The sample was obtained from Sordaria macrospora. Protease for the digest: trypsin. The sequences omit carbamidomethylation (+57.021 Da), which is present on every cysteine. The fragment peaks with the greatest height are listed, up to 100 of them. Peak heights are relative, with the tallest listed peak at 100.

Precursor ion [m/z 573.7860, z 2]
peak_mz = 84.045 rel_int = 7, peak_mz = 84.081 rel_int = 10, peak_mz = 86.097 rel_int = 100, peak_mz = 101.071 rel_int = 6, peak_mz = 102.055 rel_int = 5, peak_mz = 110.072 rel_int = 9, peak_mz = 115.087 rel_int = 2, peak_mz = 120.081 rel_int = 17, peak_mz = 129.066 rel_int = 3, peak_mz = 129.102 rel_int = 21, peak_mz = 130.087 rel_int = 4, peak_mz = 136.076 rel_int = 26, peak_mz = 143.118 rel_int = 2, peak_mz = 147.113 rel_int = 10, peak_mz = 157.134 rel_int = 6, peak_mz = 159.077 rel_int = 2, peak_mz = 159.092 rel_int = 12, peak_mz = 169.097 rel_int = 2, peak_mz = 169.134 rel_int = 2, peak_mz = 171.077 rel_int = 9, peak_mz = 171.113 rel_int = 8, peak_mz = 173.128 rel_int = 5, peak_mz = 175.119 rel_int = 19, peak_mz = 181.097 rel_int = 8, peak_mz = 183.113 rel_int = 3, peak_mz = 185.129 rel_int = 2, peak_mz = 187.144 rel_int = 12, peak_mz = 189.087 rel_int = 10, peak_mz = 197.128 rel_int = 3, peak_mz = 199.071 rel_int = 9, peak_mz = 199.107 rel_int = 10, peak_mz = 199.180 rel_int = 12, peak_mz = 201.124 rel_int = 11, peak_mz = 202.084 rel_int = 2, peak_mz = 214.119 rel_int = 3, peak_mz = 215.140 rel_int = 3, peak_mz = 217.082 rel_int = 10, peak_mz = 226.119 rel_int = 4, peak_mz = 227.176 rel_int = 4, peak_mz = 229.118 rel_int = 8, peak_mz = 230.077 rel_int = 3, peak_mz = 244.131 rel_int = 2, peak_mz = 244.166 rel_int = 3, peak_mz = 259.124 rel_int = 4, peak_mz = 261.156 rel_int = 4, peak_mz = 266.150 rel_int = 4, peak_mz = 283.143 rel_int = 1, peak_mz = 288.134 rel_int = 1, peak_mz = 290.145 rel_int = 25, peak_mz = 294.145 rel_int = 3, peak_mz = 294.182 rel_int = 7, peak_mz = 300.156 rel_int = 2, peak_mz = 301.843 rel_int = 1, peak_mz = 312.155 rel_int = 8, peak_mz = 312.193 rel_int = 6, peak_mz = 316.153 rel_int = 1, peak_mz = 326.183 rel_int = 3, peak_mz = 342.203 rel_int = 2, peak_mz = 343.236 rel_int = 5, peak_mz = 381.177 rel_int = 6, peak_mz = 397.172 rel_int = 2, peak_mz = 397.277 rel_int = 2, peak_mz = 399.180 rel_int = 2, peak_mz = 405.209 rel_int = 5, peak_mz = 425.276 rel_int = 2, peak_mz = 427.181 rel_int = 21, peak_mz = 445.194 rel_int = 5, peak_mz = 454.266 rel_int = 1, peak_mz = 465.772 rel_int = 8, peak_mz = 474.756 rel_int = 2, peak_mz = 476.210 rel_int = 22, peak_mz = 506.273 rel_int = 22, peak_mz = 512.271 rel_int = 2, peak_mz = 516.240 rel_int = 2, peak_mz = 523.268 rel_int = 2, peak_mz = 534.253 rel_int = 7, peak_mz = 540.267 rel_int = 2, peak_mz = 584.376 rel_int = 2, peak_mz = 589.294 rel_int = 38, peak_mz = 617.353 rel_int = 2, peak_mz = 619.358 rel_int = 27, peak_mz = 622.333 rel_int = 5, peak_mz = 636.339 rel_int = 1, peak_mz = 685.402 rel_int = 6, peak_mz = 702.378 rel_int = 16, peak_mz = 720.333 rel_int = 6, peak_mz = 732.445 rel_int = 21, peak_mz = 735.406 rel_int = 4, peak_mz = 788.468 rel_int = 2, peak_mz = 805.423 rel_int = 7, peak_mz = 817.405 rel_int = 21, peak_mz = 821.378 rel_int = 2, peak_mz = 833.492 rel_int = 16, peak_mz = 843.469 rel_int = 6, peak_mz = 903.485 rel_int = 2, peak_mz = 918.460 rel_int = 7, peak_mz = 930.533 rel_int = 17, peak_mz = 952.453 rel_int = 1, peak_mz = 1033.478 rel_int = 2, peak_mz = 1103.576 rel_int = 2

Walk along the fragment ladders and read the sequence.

Since the precursor at m/z 573.7860 has charge 2+, its neutral mass is 1145.557 Da.

y-ion series, C-terminus onward, starting at 19.018 (water plus a proton):
y1 175.119: +156.101 = R
y2 290.145: +115.026 = D
y? 476.210: +186.065 = possibly W, or A + D, or E + G
y? 589.294: +113.084 = L/I
y? 702.378: +113.084 = L/I
y? 817.405: +115.027 = D
Mass difference, last y ion to MH+: 329.16 = residues not identified by this step

b series | from N-terminus | start H+ (1.007):
b2 217.082: +216.075 = possibly D + T, or E + S
b4 445.194: +228.112 = possibly D + L/I, or E + V, or M + P

Across the two ladders, b 217.082 to the complement of y 817.405: 113.08 = L/I

These steps get as far as <gap 216.075>LDLL<gap 186.065>DR, leaving the gaps open. Any L could be I.

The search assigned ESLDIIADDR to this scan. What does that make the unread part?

- ES: calculated 216.075, observed 216.075
- AD: calculated 186.064, observed 186.065
The whole peptide comes to 1145.556 Da, against 1145.557 measured.

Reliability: 99%
Identified fragments: 86.097 [imm(L/I)], 589.294 [y5], 290.145 [y2], 476.210 [y4], 817.405 [y7], 427.181 [b4-H2O], 175.119 [y1], 702.378 [y6], 217.082 [b2], 189.087 [a2], 199.071 [b2-H2O], 312.155 [b3-H2O], 84.045 [imm(E-H2O)], 445.194 [b4], 102.055 [a1], 540.267 [b5-H2O], 342.203 [int(LDI)], 300.156 [int(IAD)]